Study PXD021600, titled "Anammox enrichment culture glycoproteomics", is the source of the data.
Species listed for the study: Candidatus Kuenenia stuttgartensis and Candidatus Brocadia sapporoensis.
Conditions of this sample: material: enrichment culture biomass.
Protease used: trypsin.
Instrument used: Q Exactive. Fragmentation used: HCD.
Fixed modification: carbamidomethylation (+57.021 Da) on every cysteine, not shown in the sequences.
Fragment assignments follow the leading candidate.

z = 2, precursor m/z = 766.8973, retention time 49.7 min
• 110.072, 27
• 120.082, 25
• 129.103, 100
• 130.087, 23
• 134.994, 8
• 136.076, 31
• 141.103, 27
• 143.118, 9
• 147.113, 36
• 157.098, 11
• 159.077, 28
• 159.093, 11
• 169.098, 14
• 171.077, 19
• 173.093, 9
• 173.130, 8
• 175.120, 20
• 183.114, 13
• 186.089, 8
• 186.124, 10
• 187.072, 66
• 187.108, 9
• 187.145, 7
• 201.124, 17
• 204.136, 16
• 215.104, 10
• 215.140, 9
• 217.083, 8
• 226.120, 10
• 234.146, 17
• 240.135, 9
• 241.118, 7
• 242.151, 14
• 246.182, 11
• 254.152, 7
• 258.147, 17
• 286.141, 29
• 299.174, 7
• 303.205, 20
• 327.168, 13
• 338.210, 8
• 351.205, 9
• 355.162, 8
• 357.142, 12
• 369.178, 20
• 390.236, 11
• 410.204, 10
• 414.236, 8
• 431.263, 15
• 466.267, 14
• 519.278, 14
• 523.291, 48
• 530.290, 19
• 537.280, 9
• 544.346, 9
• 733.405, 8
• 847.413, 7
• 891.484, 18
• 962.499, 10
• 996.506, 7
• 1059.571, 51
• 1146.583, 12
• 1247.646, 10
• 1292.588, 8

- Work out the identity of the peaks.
  147.113 is y1 +K, 234.146 is y2 +S, 390.236 is y4 +GV, 519.278 is y5 +E, 733.405 is y7 +TI, 891.484 is y9 +GT, 1059.571 is y11 +PA, 530.290 is y11²⁺, 1247.646 is y13 +TS, 187.072 is b2 +DA, 286.141 is b3 +V, 129.103 is y1-H2O, 130.087 is y1-NH3, 369.178 is b4-H2O, 996.506 is b11-H2O, 159.077 is a2, 258.147 is a3, 226.120 is internal-PAG, 327.168 is internal-PAGT

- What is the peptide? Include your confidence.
  DAVTSPAGTTIEGVSK, 99%

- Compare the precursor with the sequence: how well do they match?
  Since the calculated m/z is 766.8938, the error works out to +4.6 ppm.